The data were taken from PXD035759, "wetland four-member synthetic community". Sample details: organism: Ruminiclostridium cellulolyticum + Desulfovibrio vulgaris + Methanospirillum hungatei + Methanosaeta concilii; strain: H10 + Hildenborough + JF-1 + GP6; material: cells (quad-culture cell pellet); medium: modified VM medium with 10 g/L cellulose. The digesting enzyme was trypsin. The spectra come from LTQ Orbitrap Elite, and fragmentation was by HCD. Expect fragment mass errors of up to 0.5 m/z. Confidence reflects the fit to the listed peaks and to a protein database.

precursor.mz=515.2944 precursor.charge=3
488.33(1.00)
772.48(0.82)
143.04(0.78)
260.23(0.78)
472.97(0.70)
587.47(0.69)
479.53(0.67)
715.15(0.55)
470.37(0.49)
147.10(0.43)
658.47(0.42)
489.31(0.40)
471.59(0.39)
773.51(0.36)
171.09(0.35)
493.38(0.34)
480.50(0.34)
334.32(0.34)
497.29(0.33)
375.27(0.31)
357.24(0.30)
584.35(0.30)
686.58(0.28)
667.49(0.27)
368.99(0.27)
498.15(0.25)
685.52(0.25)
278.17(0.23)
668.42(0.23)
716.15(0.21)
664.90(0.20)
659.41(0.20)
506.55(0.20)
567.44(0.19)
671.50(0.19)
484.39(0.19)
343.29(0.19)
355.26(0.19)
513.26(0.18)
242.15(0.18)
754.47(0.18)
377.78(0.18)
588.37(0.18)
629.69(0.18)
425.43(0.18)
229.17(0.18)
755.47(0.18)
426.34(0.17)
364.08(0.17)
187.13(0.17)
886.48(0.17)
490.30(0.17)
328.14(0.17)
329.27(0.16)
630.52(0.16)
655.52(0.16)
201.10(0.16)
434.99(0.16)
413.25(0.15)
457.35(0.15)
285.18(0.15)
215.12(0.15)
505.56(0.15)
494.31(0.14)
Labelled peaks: 147.10 (y1), 260.23 (y2), 375.27 (y3), 488.33 (y4), 587.47 (y5), 658.47 (y6), 357.24 (b3), 470.37 (b4), 584.35 (b5), 685.52 (b6), 343.29 (b6²⁺), 886.48 (b8), 479.53 (b9²⁺), 242.15 (b2 or y2-H2O), 377.78 (b7-H2O²⁺ or y7-H2O²⁺), 754.47 (b7-H2O or y7-H2O), 772.48 (y7 or b7), 489.31 (y4 iso1), 588.37 (y5 iso1), 659.41 (y6 iso1)
Top hit: KIDINTSNAVIDIK
Est. probability: 99%
PTMs: none | Molecular formula: C67H118N18O23 | Bond coverage: 10 of 13 | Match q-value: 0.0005 | Source protein: Uncharacterized protein (Ccel_0254, B8I561) | Location: 272-285 | Protein's organism: Ruminiclostridium cellulolyticum | Neutral mass: 1542.861 Da | Order not shown by the fragments: K1-D3, S7-N8